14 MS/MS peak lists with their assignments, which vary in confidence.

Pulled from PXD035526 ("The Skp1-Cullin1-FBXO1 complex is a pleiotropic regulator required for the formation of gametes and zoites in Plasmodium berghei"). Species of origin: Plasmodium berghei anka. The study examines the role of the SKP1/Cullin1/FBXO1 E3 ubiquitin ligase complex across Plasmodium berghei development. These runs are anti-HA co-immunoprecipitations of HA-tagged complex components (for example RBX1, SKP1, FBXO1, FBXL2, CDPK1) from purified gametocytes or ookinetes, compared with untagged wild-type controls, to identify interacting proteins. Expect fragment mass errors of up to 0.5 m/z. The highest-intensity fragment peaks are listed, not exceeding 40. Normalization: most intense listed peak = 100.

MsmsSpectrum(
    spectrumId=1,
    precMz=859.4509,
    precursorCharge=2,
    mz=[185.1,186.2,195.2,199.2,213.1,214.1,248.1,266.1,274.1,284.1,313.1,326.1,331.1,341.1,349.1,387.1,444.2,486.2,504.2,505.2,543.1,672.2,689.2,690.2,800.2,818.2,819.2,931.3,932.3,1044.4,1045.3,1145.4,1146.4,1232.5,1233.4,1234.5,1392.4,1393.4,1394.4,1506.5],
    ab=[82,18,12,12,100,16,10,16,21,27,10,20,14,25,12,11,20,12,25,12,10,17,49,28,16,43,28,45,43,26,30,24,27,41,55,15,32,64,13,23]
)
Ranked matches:
* VLIC[Carbamidomethyl]STLLEGQYGHK: confident
Modifications: carbamidomethylation on C4
Source protein: L-lactate dehydrogenase (LDH, Q7SI97)
Order taken from the database: V1-L2, G10-Q11, H14-K15
Annotated peaks: 213.1 is b2, 185.1 is a2, 689.2 is y6, 931.3 is y8, 818.2 is y7, 1232.5 is y11, 1392.4 is y12, 690.2 is y6 M+1, 819.2 is y7 M+1, 284.1 is y2, 1044.4 is y9, 504.2 is y4, 341.1 is y3, 1145.4 is y10, 326.1 is b3, 672.2 is y6-NH3, 266.1 is y2-H2O, 800.2 is y7-H2O, 486.2 is b4, 195.2 is b2-H2O

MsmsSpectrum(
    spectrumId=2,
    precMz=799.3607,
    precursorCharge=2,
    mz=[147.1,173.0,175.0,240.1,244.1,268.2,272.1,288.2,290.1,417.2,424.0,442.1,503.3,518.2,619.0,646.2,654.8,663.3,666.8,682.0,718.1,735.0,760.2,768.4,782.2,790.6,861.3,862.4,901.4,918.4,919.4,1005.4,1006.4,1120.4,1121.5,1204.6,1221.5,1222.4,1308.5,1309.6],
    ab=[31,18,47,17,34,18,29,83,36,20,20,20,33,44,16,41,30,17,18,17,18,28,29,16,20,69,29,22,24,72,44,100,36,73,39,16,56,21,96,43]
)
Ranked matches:
* EC[Carbamidomethyl]STDSGTNKTEIR: confident
Modifications: carbamidomethylation on C2
Order taken from the database: none
Annotated peaks: 1005.4 is y9, 1308.5 is y12, 288.2 is y2, 1120.4 is y10, 918.4 is y8, 790.6 is precursor-H2O(2+), 1221.5 is y11, 175.0 is y1, 919.4 is y8 M+1, 518.2 is y4, 1309.6 is y12 M+1, 646.2 is y5, 1121.5 is y10 M+1, 290.1 is b2, 1006.4 is y9 M+1, 503.3 is y9(2+), 654.8 is y12(2+), 861.3 is y7, 272.1 is b2-H2O, 760.2 is y6, 735.0 is y13(2+), 901.4 is y8-NH3, 1222.4 is y11 M+1, 417.2 is y3

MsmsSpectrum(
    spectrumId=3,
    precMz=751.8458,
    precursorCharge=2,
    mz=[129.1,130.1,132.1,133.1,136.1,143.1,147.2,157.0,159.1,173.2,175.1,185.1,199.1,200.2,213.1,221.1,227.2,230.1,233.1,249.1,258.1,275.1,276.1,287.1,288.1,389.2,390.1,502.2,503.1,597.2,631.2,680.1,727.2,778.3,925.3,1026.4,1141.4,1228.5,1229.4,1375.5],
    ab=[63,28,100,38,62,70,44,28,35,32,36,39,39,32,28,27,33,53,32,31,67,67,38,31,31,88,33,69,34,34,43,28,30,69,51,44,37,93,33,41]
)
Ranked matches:
* NC[Carbamidomethyl]SDTFFEILEK: confident
Modifications: carbamidomethylation on C2
Order taken from the database: N1-C2, L10-E11
Annotated peaks: 1228.5 is y10, 389.2 is y3, 778.3 is y6, 502.2 is y4, 275.1 is b2, 925.3 is y7, 147.2 is y1, 1026.4 is y8, 631.2 is y5, 1141.4 is y9, 1229.4 is y10 M+1

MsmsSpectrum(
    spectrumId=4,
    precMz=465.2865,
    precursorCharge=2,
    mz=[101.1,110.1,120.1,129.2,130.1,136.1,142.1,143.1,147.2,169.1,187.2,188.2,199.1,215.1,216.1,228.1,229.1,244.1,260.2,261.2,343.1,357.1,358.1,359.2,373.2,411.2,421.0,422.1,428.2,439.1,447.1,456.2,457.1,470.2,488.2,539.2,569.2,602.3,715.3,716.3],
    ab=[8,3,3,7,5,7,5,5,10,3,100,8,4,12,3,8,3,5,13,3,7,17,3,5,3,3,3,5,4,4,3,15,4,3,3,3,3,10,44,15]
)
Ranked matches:
* TILNEVIK: possible
* TILNN[Deamidated]IIK: unlikely
* TILN[Deamidated]NIIK: unlikely
Annotated peaks, assuming the first: 187.2 is a2, 715.3 is y6, 456.2 is precursor-H2O(2+), 716.3 is y6 M+1, 260.2 is y2, 215.1 is b2, 602.3 is y5, 147.2 is y1, 129.2 is y1-H2O, 359.2 is y3, 488.2 is y4, 470.2 is y4-H2O

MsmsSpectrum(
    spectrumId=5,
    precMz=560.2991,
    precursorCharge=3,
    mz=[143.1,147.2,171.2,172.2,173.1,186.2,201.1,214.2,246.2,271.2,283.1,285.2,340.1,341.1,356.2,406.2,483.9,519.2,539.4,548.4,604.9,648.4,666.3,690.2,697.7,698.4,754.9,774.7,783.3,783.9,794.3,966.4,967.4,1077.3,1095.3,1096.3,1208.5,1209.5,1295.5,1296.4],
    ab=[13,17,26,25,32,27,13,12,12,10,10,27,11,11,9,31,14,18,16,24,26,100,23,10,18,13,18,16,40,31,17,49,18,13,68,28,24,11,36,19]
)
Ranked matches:
* LGNVSIEGDKFIC[Carbamidomethyl]VK: confident
Modifications: carbamidomethylation on C13
Order taken from the database: G8-D9
Annotated peaks: 648.4 is y11(2+), 1095.3 is y9, 966.4 is y8, 783.3 is y14(2+), 1295.5 is y11, 406.2 is y3, 1096.3 is y9 M+1, 285.2 is b3, 604.9 is y10(2+), 171.2 is b2, 1208.5 is y10, 548.4 is y9(2+), 666.3 is y5, 1296.4 is y11 M+1, 754.9 is y13(2+), 967.4 is y8 M+1, 697.7 is y12(2+), 519.2 is y4, 794.3 is y6, 147.2 is y1, 539.4 is y9-H2O(2+), 483.9 is y8(2+), 143.1 is a2 or b3(2+), 246.2 is y2, 1209.5 is y10 M+1, 356.2 is a4

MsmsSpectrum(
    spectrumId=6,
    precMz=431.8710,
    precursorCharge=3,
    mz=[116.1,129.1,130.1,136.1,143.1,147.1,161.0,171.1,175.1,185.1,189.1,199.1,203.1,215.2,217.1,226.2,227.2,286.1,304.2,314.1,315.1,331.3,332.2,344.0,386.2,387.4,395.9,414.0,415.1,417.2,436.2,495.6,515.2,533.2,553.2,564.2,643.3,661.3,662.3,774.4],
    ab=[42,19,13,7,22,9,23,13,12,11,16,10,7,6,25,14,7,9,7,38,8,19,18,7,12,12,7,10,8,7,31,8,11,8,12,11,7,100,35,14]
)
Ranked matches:
* STDSEIPKC[Carbamidomethyl]EK: confident
Modifications: carbamidomethylation on C9
Order taken from the database: S1-T2, S4-E5, C9-E10
Annotated peaks: 661.3 is y5, 662.3 is y5 M+1, 436.2 is y3, 161.0 is a2, 129.1 is y1-H2O, 331.3 is y5(2+), 189.1 is b2, 774.4 is y6, 171.1 is b2-H2O, 553.2 is y9(2+), 564.2 is y4, 286.1 is b3-H2O, 147.1 is y1, 495.6 is y8(2+), 643.3 is y5-H2O, 304.2 is b3

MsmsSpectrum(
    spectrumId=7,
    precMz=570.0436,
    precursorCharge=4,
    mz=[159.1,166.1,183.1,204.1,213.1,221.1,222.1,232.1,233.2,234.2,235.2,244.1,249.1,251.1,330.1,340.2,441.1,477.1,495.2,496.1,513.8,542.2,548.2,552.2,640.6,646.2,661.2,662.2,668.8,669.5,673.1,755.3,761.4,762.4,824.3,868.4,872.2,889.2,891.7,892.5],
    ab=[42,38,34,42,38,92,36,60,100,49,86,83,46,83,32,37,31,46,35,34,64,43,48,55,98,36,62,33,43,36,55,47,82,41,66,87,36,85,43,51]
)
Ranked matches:
* IFPHFLWGPDDKYIAC[Carbamidomethyl]IGK: confident
Modifications: carbamidomethylation on C16
Order taken from the database: I1-F2, P3-H4, F5-L6, G8-K12, I14-A15, C16-I17, G18-K19
Annotated peaks: 233.2 is a2, 640.6 is y11(2+) or y16(3+), 824.3 is y7, 661.2 is y6, 673.1 is y17(3+), 548.2 is y5 or b9(2+), 755.3 is b6, 477.1 is y4, 668.8 is y12(2+), 204.1 is y2, 159.1 is immonium W, 495.2 is b4, 662.2 is y6 M+1, 330.1 is a3

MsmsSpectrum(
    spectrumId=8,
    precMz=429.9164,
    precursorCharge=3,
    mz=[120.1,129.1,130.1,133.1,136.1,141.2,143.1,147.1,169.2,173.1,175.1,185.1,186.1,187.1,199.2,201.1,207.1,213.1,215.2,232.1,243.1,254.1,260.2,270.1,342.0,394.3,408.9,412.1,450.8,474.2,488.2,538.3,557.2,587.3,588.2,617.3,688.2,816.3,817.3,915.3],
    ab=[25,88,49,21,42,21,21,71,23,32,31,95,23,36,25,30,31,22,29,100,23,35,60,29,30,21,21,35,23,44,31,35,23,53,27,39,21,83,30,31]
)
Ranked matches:
* LVC[Carbamidomethyl]VGKEELIK: confident
Modifications: carbamidomethylation on C3
Order taken from the database: L1-V2, C3-V4, G5-L9
Annotated peaks: 185.1 is a2, 816.3 is y7, 147.1 is y1, 260.2 is y2, 187.1 is y3(2+) or b3(2+), 538.3 is y9(2+), 915.3 is b8 or y8, 817.3 is y7 M+1, 243.1 is y2-NH3, 213.1 is b2, 408.9 is y7(2+)

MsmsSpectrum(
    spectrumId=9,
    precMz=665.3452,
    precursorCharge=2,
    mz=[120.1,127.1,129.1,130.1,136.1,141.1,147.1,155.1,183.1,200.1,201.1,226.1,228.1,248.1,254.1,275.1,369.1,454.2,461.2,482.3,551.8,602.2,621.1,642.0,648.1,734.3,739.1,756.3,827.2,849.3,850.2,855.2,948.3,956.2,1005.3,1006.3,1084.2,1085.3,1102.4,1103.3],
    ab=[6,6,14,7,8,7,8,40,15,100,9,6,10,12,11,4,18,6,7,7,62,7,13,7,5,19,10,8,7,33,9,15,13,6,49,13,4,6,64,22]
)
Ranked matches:
* NIPGVDLC[Carbamidomethyl]NVTK: confident
Modifications: carbamidomethylation on C8
Order taken from the database: N1-I2, N9-V10
Annotated peaks: 200.1 is a2, 1102.4 is y10, 551.8 is y10(2+), 1005.3 is y9, 849.3 is y7, 1103.3 is y10 M+1, 734.3 is y6, 129.1 is y1-H2O, 621.1 is y5, 1006.3 is y9 M+1, 948.3 is y8, 248.1 is y2, 228.1 is b2, 850.2 is y7 M+1, 147.1 is y1, 461.2 is y4, 1085.3 is y10-NH3

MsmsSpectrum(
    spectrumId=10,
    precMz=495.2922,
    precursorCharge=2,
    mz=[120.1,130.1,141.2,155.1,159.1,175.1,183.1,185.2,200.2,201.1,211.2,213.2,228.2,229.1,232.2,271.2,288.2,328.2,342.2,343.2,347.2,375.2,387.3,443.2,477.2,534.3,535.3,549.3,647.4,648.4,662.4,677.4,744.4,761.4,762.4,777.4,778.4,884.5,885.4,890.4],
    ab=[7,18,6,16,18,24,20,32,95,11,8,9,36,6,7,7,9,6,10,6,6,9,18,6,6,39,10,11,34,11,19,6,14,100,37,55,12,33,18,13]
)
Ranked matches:
* NLN[Deamidated]LFVIR: likely
* N[Deamidated]LNLFVIR: unlikely
The doubt is over which residue is modified.
Annotated peaks, assuming the first: 200.2 is a2, 534.3 is y4, 228.2 is b2, 647.4 is y5, 175.1 is y1, 387.3 is y3, 648.4 is y5 M+1, 535.3 is y4 M+1, 288.2 is y2, 211.2 is b2-NH3, 271.2 is y2-NH3, 120.1 is immonium F, 343.2 is b3

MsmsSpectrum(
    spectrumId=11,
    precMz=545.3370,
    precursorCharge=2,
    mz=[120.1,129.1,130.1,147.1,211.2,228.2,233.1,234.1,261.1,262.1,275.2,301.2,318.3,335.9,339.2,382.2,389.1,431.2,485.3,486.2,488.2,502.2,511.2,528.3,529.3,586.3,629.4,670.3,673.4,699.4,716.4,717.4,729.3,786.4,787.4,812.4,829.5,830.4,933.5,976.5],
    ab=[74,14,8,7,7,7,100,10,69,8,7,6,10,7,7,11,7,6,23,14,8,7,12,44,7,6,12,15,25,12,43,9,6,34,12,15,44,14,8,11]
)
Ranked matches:
* LFKLVN[Deamidated]INK: possible
* LFKLVNIN[Deamidated]K: possible
The doubt is over which residue is modified.
Annotated peaks, assuming the first: 233.1 is a2, 120.1 is immonium F, 261.1 is y2 or b2, 829.5 is y7, 716.4 is b6, 485.3 is b4-NH3, 812.4 is b7-NH3 or y7-NH3, 830.4 is y7 M+1, 129.1 is y1-H2O, 699.4 is b6-NH3, 976.5 is y8, 717.4 is b6 M+1, 389.1 is b3, 147.1 is y1, 502.2 is b4, 301.2 is b5(2+)

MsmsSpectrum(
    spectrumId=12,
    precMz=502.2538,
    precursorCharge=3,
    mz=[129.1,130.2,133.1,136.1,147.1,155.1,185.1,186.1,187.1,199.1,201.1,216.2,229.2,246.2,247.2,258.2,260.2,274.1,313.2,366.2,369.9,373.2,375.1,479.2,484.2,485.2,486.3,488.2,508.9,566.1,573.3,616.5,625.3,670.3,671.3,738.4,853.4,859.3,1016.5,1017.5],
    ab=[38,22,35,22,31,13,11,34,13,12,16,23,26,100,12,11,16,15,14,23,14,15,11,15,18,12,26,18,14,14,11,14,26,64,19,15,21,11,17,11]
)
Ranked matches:
* C[Carbamidomethyl]LTNYDIHDILK: confident
Modifications: carbamidomethylation on C1
Order taken from the database: C1-L2
Annotated peaks: 246.2 is a2, 129.1 is y1-H2O, 133.1 is a1, 147.1 is y1, 625.3 is y5, 136.1 is immonium Y, 853.4 is y7, 488.2 is y4, 1016.5 is y8, 260.2 is y2, 274.1 is b2, 373.2 is y3, 738.4 is y6, 313.2 is y5(2+), 508.9 is y8(2+), 369.9 is y6(2+), 616.5 is y10(2+), 375.1 is b3

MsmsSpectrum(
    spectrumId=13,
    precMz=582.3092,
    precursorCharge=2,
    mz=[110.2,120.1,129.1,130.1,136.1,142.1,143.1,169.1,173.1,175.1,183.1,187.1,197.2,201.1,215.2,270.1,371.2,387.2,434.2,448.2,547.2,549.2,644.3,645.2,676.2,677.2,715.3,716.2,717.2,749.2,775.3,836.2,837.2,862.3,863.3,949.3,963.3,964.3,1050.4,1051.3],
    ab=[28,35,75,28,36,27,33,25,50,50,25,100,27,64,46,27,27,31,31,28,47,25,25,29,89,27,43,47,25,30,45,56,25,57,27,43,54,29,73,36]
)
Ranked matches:
* ISTSVEVLC[Carbamidomethyl]R: confident
Modifications: carbamidomethylation on C9
Order taken from the database: L8-C9
Annotated peaks: 676.2 is y5, 1050.4 is y9, 201.1 is b2, 862.3 is y7, 963.3 is y8, 173.1 is a2, 175.1 is y1, 716.2 is b7, 547.2 is y4, 775.3 is y6, 1051.3 is y9 M+1, 964.3 is y8 M+1, 448.2 is y3, 371.2 is b4-H2O, 677.2 is y5 M+1, 863.3 is y7 M+1, 717.2 is b7 M+1, 183.1 is b2-H2O

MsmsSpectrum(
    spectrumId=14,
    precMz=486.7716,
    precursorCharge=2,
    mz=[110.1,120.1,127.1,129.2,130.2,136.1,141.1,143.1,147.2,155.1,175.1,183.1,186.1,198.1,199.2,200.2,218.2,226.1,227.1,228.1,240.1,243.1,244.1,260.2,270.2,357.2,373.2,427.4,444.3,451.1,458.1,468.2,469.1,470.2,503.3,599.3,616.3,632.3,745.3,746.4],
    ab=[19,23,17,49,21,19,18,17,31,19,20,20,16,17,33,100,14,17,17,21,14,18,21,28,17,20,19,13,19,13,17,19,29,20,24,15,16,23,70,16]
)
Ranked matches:
* NIIQ[Deamidated]ENLK: probable
* NIIQEN[Deamidated]LK: unlikely
The doubt is over which residue is modified.
Modifications: deamidation on Q4
Order taken from the database: N1-I2
Annotated peaks, assuming the first: 200.2 is a2, 745.3 is y6, 129.2 is y1-H2O, 147.2 is y1, 260.2 is y2, 503.3 is y4, 632.3 is y5, 228.1 is b2, 357.2 is y3-NH3, 373.2 is y6(2+), 243.1 is y2-NH3 or y4-H2O(2+), 746.4 is y6 M+1, 599.3 is b5